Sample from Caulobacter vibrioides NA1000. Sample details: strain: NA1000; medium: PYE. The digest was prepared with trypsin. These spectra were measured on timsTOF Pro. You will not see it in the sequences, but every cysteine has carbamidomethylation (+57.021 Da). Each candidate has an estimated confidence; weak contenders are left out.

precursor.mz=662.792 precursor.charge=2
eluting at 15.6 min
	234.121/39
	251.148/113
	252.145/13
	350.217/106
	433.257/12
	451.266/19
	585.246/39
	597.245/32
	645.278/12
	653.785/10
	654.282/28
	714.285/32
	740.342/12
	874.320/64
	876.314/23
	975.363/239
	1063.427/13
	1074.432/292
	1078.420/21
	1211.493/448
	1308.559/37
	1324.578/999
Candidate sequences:
1. IHVTCEYCSR 0.99
Cleavages seen: 7 of 9
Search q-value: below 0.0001
Protein match: 33 kDa chaperonin (hslO, B8GYL6)
Residues: 284-293
Protein's organism: Caulobacter vibrioides
Measured neutral mass: 1323.569 Da
Peak assignments:
1324.578	precursor
1211.493	y9
1074.432	y8
975.363	y7
251.148	b2
350.217	b3
874.320	y6
585.246	y4
714.285	y5
597.245	y9-H2O++
654.282	precursor-NH3++
451.266	b4
1063.427	b8
740.342	b6
433.257	b4-H2O
653.785	precursor-H2O++